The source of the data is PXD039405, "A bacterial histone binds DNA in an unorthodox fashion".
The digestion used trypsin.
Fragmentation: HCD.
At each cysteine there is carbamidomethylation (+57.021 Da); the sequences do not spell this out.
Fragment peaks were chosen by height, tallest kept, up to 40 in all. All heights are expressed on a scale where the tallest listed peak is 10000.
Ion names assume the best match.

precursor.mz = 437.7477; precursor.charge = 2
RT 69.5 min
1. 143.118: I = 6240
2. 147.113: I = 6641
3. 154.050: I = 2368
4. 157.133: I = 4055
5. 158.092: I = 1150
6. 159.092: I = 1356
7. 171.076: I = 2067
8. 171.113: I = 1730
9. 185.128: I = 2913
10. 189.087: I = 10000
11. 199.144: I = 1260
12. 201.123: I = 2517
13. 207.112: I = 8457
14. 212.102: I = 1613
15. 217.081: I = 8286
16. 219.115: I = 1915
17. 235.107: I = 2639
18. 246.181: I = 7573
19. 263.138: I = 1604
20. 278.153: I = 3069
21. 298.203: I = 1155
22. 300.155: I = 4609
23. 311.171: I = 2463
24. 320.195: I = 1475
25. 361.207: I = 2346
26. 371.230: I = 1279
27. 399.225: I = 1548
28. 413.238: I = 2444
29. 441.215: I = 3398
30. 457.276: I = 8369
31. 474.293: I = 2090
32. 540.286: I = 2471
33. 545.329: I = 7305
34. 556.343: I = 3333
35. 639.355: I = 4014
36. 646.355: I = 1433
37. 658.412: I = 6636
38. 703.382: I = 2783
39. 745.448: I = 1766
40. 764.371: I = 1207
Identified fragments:
147.113	y1+ +K
246.181	y2+ +V
361.207	y3+ +D
474.293	y4+ +L
545.329	y5+ +A
658.412	y6+ +I
217.081	b2+ +SE
189.087	a2+
300.155	ALD internal
399.225	ALDV internal
413.238	IALD internal
Proposed sequence: SEIALDVK, probability 0.99
Calculated mass: 873.4807 Da
Precursor error: +0.1 ppm
Cleavages seen: 6 of 7
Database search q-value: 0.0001
From protein: Phenylalanine--tRNA ligase beta subunit (pheT, Q6MMJ1)
Order taken from the database: S1-E2